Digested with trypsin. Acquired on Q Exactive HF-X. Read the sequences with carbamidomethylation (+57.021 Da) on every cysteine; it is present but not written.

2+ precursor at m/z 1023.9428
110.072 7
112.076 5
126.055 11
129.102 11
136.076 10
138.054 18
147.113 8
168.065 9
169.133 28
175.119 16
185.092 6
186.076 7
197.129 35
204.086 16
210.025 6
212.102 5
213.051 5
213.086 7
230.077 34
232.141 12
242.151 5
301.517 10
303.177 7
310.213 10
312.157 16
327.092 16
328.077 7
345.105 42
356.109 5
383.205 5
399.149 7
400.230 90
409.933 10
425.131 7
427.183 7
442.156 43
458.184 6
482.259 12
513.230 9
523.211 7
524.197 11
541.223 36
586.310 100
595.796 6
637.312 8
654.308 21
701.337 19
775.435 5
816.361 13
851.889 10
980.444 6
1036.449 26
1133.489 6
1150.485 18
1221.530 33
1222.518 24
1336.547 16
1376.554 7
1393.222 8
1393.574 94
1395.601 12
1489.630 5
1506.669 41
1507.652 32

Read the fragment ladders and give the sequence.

The precursor m/z of 1023.9428 at charge 2+ translates to a neutral mass of 2045.871 Da.

The y series goes from the C-terminus, and its starting value is water plus a proton (19.018):
y1 175.119: +156.101 = R
y2 232.141: +57.022 = G
y3 303.177: +71.036 = A
y4 400.230: +97.053 = P
y5 586.310: +186.080 = W
y6 701.337: +115.027 = D
y7 816.361: +115.024 = D
y9 1036.449: +220.088 = possibly G + Y
y10 1150.485: +114.036 = N
y11 1221.530: +71.045 = A
y12 1336.547: +115.017 = D
y13 1393.574: +57.027 = G
y14 1506.669: +113.095 = L/I
From the last y ion up to MH+: 540.21 = a stretch of undetermined residues

b ions, from the N-terminus, starting at a proton (1.007):
b2 230.077: +229.070 = possibly D + N
b3 345.105: +115.028 = D
b4 442.156: +97.051 = P
b5 541.223: +99.067 = V
b6 654.308: +113.085 = L/I

These steps get as far as [gap 229.070]DPVLGDAN[gap 220.088]DDWPAGR, leaving the gaps open. Each L may be isoleucine.

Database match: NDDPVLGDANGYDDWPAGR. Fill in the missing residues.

The gap of 229.070 is ND, calculated 229.070.
The gap of 220.088 is GY, calculated 220.085.
The peptide's calculated mass is 2045.872 Da.

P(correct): 99%
Fragment assignments: 136.076 is immonium Y, 169.133 is internal PV-CO, 175.119 is y1, 185.092 is internal DP-CO, 197.129 is internal PV, 213.051 is b2-NH3, 213.086 is internal DP, 230.077 is b2, 232.141 is y2, 303.177 is y3, 310.213 is internal PVL, 312.157 is internal DPV, 327.092 is b3-H2O, 328.077 is b3-NH3, 345.105 is b3, 383.205 is y4-NH3, 400.230 is y4, 425.131 is b4-NH3, 427.183 is internal DDPV, 442.156 is b4, 482.259 is internal PVLGD, 513.230 is a5, 523.211 is b5-H2O, 524.197 is b5-NH3, 541.223 is b5, 586.310 is y5, 654.308 is b6, 701.337 is y6, 816.361 is y7, 851.889 is y16++, 1036.449 is y9, 1150.485 is y10, 1221.530 is y11, 1336.547 is y12, 1376.554 is y13-NH3, 1393.574 is y13, 1489.630 is y14-NH3, 1506.669 is y14